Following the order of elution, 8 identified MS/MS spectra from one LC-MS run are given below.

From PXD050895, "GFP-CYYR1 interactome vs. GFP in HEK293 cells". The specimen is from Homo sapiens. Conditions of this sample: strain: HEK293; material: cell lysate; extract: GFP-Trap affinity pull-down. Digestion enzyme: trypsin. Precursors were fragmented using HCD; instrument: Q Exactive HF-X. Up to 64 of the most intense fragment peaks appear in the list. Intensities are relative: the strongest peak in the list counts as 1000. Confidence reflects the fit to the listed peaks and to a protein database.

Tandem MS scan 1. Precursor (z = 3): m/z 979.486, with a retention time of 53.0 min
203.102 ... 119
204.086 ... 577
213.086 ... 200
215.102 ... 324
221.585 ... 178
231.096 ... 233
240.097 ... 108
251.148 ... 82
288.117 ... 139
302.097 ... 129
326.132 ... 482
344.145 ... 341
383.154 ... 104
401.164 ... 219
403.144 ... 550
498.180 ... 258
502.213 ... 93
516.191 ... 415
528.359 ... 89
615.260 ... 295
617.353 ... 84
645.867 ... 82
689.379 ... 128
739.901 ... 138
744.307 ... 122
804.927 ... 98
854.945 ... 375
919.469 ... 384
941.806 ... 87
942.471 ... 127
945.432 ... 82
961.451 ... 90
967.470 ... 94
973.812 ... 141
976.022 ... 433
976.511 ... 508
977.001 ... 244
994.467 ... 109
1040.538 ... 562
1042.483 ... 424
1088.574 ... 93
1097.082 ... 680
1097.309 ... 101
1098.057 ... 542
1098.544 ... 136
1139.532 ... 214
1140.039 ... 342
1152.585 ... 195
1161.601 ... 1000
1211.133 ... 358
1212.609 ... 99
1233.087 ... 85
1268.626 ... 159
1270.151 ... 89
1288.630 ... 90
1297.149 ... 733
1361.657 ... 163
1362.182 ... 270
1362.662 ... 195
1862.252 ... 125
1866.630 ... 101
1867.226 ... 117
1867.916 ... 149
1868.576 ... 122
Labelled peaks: 528.359 y4, 617.353 y10(2+), 645.867 y11(2+) +G, 689.379 y12(2+) +S, 739.901 y13(2+) +T, 854.945 y15(2+) +TE, 919.469 y16(2+) +E, 976.022 y17(2+) +L, 1040.538 y18(2+) +E, 1097.082 y19(2+) +L, 1161.601 y20(2+) +E, 1211.133 y21(2+) +V, 1268.626 y22(2+) +D, 1297.149 y23(2+) +G, 1361.657 y24(2+) +E, 941.806 y25(3+) +T, 215.102 b2 +[Acetyl]-AT, 344.145 b3 +E, 401.164 b4 +G, 516.191 b5 +D, 615.260 b6 +V, 744.307 b7 +E, 1088.574 y19-17(2+), 1152.585 y20-18(2+), 1288.630 y23-17(2+), 326.132 b3-18, 383.154 b4-18, 498.180 b5-18, 973.812 parent-17(3+), 203.102 int(TE-28), 213.086 int(TE-18), 231.096 int(TE), 288.117 int(TEG), 302.097 int(EGD), 403.144 int(TEGD)
Best candidate: [Acetyl]-ATEGDVELELETETSGPERPPEKPRK
Confidence in the match: 99%
Runners-up: none found
Modifications: acetylation on the N-terminus; Theoretical neutral mass: 2935.4411 Da; Share of listed intensity explained: 64%; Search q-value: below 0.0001; Stretches of unproven order: T12-E13, P17-E22, K23-K26

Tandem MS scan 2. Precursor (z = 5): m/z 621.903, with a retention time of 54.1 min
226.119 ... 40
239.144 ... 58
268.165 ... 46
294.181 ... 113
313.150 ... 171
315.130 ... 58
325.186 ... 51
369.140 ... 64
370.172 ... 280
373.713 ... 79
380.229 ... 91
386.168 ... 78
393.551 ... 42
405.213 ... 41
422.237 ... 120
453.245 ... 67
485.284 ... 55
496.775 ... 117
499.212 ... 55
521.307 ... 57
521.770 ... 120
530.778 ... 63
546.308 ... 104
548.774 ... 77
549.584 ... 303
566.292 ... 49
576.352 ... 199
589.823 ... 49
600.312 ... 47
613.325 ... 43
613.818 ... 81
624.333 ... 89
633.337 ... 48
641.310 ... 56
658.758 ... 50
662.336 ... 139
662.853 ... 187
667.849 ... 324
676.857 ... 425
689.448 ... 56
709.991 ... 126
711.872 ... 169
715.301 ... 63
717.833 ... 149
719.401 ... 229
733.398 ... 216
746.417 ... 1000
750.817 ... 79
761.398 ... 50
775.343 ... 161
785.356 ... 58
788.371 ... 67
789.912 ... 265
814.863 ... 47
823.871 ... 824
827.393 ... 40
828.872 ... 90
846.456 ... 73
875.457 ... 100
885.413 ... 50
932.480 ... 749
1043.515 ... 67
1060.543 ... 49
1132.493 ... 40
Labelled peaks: 932.480 y7, 785.356 y13(2+), 828.872 y14(2+) +S, 885.413 y15(2+) +L, 709.991 y18(3+) +PNM[Oxidation], 380.229 b4, 239.144 b5(2+) +P, 576.352 b6 +V, 689.448 b7 +L, 846.456 b9-17
Best candidate: KPGPPVLSSDPNM[Oxidation]LSNEEAGHHFEQMLK
Confidence in the match: 90%
Runners-up: none found
Modifications: oxidation on M13; Theoretical neutral mass: 3104.4696 Da; Share of listed intensity explained: 17%; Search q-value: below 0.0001; Stretches of unproven order: K1-P4, S8-D10, P11-M13, N16-H21, H22-K28

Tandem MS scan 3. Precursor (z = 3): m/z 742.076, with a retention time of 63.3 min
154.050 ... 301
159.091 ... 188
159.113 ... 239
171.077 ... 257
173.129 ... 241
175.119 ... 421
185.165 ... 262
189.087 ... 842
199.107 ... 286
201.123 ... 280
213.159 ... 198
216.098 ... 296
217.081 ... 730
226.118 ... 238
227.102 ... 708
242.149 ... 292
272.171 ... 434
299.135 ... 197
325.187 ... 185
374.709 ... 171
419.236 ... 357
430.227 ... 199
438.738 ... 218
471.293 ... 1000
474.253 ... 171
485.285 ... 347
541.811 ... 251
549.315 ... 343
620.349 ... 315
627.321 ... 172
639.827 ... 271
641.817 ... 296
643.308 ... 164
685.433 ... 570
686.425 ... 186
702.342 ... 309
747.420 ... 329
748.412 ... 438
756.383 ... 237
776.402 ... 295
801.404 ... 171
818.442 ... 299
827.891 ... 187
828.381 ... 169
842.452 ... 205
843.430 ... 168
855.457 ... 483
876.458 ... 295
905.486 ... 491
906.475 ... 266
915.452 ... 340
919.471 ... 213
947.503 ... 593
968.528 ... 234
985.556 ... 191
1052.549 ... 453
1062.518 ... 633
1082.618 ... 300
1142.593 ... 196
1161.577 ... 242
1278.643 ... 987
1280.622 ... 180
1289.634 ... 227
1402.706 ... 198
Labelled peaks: 471.293 y4, 685.433 y6 +TL, 985.556 y9 +SNV, 1082.618 y10 +P, 541.811 y10(2+), 643.308 b6, 756.383 b7 +L, 855.457 b8 +V, 968.528 b9 +L, 1142.593 b11 +SS
Best candidate: IKDNGDLVLSSPSNVTLPQVK
Confidence in the match: 90%
Runners-up: none found
Modifications: none; Theoretical neutral mass: 2223.2111 Da; Share of listed intensity explained: 17%; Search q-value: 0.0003; Stretches of unproven order: I1-D6, S13-V15, T16-L17, P18-K21

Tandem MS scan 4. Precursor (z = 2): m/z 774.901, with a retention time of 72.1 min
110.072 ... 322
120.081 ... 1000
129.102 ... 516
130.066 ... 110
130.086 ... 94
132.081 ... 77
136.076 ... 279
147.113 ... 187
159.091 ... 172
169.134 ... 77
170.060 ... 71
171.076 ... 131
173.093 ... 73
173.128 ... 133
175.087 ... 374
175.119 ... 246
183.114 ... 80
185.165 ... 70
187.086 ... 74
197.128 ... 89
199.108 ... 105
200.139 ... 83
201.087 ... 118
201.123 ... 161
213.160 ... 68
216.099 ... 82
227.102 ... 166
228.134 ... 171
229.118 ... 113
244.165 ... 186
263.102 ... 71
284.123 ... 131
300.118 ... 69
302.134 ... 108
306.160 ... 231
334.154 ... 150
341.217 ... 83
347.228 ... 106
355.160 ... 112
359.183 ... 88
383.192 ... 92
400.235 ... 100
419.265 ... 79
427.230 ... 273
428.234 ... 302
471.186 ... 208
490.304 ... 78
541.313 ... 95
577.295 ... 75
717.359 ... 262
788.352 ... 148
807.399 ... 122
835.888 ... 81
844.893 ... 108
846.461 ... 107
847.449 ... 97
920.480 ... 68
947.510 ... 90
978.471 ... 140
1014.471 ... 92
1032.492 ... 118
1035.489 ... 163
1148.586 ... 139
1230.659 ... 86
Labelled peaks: 147.113 y1 +K, 577.295 y5, 807.399 y7 +MV, 920.480 y8 +L, 1148.586 y10 +LD, 201.087 b2 +AE, 302.134 b3 +T, 129.102 y1-18, 130.086 y1-17, 1230.659 y11-17, 284.123 b3-18, 383.192 b4-18, 173.093 a2
Best candidate: AETVLDLMVTNSQK
Confidence in the match: 90%
Runners-up: none found
Modifications: none; Theoretical neutral mass: 1547.7865 Da; Share of listed intensity explained: 19%; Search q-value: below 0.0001; Stretches of unproven order: A1-E2, L5-D6, M8-V9, T10-Q13

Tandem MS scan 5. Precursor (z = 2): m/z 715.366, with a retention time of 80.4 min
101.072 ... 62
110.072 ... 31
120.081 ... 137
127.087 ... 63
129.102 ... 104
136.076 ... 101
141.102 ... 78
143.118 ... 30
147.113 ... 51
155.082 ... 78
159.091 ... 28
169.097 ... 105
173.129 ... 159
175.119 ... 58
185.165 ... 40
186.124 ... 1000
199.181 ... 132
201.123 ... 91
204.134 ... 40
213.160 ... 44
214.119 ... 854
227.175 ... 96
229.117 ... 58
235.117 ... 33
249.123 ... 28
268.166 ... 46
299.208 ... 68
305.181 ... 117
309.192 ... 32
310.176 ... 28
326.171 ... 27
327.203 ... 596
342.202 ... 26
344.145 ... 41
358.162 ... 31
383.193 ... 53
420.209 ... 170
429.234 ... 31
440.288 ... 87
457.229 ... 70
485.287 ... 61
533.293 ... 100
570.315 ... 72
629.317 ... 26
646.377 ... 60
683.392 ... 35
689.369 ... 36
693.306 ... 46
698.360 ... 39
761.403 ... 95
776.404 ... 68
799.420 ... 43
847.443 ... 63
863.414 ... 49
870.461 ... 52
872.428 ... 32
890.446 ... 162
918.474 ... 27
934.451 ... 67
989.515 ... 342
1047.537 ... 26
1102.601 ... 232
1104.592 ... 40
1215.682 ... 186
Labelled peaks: 175.119 y1 +R, 693.306 y5, 863.414 y7 +AV, 934.451 y8 +A, 1047.537 y9 +L, 155.082 b2 +GP, 268.166 b3 +L, 383.193 b4 +D, 799.420 y7-64, 870.461 y8-64, 629.317 y11-18(2+), 127.087 a2, 101.072 immonium Q, 159.091 immonium W
Best candidate: GPLDLAAVWM[Oxidation]QGR
Confidence in the match: 90%
Runners-up: none found
Modifications: oxidation on M10; Theoretical neutral mass: 1428.7184 Da; Share of listed intensity explained: 10%; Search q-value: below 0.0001; Stretches of unproven order: G1-P2, A7-V8, W9-G12
Likely co-fragmented peptide: NVLIVEDIIDTGK/2 at m/z 714.90, with 147.113 y1, 204.134 y2, 214.119 b2, 305.181 y3, 327.203 b3, 420.209 y4, 440.288 b4, 533.293 y5, 646.377 y6, 761.403 y7, 890.446 y8, 989.515 y9, 1102.601 y10, 1215.682 y11

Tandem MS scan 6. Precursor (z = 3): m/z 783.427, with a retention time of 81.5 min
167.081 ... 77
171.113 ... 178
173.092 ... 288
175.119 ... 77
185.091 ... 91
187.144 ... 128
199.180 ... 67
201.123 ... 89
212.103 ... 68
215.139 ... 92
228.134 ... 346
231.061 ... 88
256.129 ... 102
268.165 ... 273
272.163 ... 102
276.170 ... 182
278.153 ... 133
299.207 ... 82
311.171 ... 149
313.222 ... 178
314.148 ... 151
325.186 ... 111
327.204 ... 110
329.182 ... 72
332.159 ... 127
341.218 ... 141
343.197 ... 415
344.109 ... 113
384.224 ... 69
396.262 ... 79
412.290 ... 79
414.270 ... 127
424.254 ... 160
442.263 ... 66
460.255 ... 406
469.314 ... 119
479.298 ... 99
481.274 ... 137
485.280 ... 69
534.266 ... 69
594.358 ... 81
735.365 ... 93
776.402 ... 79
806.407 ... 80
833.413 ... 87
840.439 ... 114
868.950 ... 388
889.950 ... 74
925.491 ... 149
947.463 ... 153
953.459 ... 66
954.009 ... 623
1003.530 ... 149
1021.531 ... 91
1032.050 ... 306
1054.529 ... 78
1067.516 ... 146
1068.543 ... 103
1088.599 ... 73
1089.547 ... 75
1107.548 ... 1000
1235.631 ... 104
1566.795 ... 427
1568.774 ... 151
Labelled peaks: 278.153 y2 +MK, 735.365 y6, 806.407 y7 +A, 953.459 y8 +F, 1107.548 y10 +PG, 1235.631 y11 +K, 1566.795 y14 +PSF, 840.439 y15(2+) +L, 868.950 y16(2+) +G, 925.491 y17(2+) +L, 954.009 y18(2+) +G, 1003.530 y19(2+) +V, 1032.050 y20(2+) +G, 1088.599 y21(2+) +I, 173.092 b2 +AT, 343.197 b4 +IG, 442.263 b5 +V, 460.255 y4-18, 1089.547 y10-18, 268.165 b3-18, 325.186 b4-18, 424.254 b5-18, 481.274 b6-18, 594.358 b7-18, 414.270 a5, 167.081 int(PS-18), 171.113 int(IG), 185.091 int(PS), 187.144 int(TI-28), 201.123 int(SL), 215.139 int(TI), 228.134 int(GLG), 276.170 int(FK), 311.171 int(QSL-18), 314.148 int(PSF-18), 327.204 int(IGVG), 329.182 int(QSL), 332.159 int(PSF), 341.218 int(GLGL)
Best candidate: ATIGVGLGLPSFKPGFAEQSLMK
Confidence in the match: 99%
Runners-up: none found
Modifications: none; Theoretical neutral mass: 2347.2610 Da; Share of listed intensity explained: 76%; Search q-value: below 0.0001; Stretches of unproven order: A1-T2, P10-F12, P14-G15, E18-L21, M22-K23

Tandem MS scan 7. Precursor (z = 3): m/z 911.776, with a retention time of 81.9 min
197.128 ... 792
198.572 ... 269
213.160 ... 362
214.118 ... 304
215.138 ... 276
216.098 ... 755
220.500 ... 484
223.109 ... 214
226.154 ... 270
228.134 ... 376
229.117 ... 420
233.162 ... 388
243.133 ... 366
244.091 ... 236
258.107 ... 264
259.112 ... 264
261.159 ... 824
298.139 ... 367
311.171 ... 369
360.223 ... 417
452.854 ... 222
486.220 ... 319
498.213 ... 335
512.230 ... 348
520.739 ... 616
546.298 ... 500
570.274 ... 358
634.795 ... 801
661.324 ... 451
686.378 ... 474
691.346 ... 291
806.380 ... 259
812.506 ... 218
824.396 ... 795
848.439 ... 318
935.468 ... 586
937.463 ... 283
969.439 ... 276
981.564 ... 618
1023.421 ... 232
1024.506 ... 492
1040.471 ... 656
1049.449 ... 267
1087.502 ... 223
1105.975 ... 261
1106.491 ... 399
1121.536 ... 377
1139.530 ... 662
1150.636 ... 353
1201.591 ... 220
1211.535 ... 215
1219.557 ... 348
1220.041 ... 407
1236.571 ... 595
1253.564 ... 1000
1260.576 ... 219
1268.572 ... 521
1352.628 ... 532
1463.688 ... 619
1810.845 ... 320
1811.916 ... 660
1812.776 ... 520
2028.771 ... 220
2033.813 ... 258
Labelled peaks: 360.223 y3 +NVK, 546.298 y4 +W, 661.324 y5 +D, 824.396 y6 +Y, 937.463 y7 +L, 1024.506 y8 +S, 1253.564 y10 +ND, 1352.628 y11 +V, 216.098 b2 +SQ, 806.380 b8, 969.439 b9 +Y, 1040.471 b10 +A, 520.739 b10(2+), 1139.530 b11 +V, 570.274 b11(2+), 1268.572 b12 +E, 634.795 b12(2+), 691.346 b13(2+) +L, 1236.571 y10-17, 512.230 b10-17(2+), 1121.536 b11-18, 1463.688 b14-17, 213.160 int(LV), 214.118 int(VN), 215.138 int(EL-28), 229.117 int(VE), 243.133 int(EL)
Best candidate: SQSFKGGNYAVELVNDSLYDWNVK
Confidence in the match: 99%
Runners-up: none found
Modifications: none; Theoretical neutral mass: 2732.3082 Da; Share of listed intensity explained: 50%; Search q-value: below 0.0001; Stretches of unproven order: S1-Q2, S3-N8, N15-D16, N22-K24

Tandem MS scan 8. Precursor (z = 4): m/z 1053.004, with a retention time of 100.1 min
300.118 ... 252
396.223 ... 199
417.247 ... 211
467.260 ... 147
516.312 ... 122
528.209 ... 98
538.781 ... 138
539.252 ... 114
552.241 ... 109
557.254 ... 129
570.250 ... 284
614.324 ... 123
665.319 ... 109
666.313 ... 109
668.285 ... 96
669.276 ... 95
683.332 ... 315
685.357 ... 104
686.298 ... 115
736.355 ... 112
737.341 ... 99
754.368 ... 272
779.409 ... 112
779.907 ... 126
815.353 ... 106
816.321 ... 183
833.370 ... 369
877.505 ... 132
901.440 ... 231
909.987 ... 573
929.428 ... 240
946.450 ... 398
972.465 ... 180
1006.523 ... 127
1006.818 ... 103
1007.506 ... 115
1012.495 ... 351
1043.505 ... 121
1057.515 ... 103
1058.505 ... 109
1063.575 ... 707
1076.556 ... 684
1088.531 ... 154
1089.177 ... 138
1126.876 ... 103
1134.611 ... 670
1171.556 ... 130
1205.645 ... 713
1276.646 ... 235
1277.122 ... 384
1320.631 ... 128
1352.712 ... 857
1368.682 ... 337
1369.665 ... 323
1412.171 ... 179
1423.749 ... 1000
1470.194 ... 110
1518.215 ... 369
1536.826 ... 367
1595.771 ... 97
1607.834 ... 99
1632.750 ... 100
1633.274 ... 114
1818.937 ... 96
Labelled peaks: 1076.556 y9, 538.781 y9(2+), 1171.556 y21(2+), 1276.646 y23(2+) +PL, 1368.682 y25(2+) +PS, 1518.215 y28(2+) +PDS, 1012.495 y28(3+), 1088.531 y30(3+) +PM, 557.254 b5, 686.298 b6 +E, 833.370 b7 +F, 946.450 b8 +I, 1043.505 b9 +P, 539.252 b5-18, 668.285 b6-18, 669.276 b6-17, 815.353 b7-18, 929.428 b8-17, 300.118 int(PDS), 528.209 int(PMPDS)
Best candidate: ELENAEFIPMPDSPSPLSAAFSESEKDTLPYEELQGLK
Confidence in the match: 90%
Runners-up: none found
Modifications: none; Theoretical neutral mass: 4208.0035 Da; Share of listed intensity explained: 30%; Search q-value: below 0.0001; Stretches of unproven order: E1-A5, P11-S13, P14-S15, P16-L17, S18-L29, P30-K38
Likely co-fragmented peptide: SAEPNALAFAAGETFLVLER/2 at m/z 1053.54, with 417.247 y3, 516.312 y4, 570.250 b6, 683.332 b7, 754.368 b8, 901.440 b9, 1063.575 y9, 1134.611 y10, 1205.645 y11, 1352.712 y12, 1423.749 y13